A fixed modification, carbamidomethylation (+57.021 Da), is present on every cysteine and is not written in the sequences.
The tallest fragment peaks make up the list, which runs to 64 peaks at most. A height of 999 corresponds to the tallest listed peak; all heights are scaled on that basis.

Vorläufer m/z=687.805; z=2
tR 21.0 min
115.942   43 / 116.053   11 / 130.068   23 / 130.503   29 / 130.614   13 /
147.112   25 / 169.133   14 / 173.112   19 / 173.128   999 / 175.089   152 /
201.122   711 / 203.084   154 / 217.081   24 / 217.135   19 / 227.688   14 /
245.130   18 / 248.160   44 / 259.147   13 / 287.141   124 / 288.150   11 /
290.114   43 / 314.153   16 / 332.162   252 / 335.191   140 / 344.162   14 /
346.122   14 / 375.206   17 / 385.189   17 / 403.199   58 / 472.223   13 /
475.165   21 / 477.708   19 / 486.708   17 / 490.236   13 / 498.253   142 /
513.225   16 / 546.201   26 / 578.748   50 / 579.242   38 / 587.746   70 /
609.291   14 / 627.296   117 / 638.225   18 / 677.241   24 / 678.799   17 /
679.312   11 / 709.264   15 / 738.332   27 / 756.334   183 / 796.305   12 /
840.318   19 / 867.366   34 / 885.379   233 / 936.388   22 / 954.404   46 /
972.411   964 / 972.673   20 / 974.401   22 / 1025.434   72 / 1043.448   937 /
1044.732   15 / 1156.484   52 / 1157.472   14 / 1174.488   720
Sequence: SLMASEEEYSTK (99%)
Calculated monoisotopic mass: 1373.6021 Da
Intensity explained: 92%
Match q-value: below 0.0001
Residues whose order the peaks leave open: S1-L2
Ion assignments:
147.112 → y1
173.128 → a2
175.089 → internal MA-CO
201.122 → b2
203.084 → internal MA
217.081 → internal SE
217.135 → internal LM-CO
245.130 → internal LM
248.160 → y2
290.114 → internal MAS
314.153 → b3-H2O
332.162 → b3
335.191 → y3
346.122 → internal SEE
375.206 → a4
385.189 → b4-H2O
403.199 → b4
472.223 → b5-H2O
475.165 → internal SEEE
477.708 → y8-H2O(2+)
486.708 → y8(2+)
498.253 → y4
513.225 → y9-H2O(2+)
578.748 → y10-H2O(2+)
587.746 → y10(2+)
609.291 → y5-H2O
627.296 → y5
678.799 → precursor-H2O(2+)
738.332 → y6-H2O
756.334 → y6
867.366 → y7-H2O
885.379 → y7
954.404 → y8-H2O
972.411 → y8
1025.434 → y9-H2O
1043.448 → y9
1156.484 → y10-H2O
1174.488 → y10

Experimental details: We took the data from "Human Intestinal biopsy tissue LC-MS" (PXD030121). The sample comes from Homo sapiens. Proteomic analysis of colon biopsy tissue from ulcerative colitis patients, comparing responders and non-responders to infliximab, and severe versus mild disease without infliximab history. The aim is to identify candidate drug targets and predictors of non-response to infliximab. Biopsy ground in liquid nitrogen, TCA/acetone precipitation, urea solubilisation, reduction/alkylation, trypsin digestion; EASY-nLC 1200 nanoflow LC, Orbitrap Exploris 480, label-free. The sample: material: colon biopsy tissue; clinical group: severe ulcerative colitis; treatment: none (no infliximab history). Enzyme used for proteolysis: trypsin. Note that the data were acquired on Orbitrap Exploris 480 with HCD fragmentation.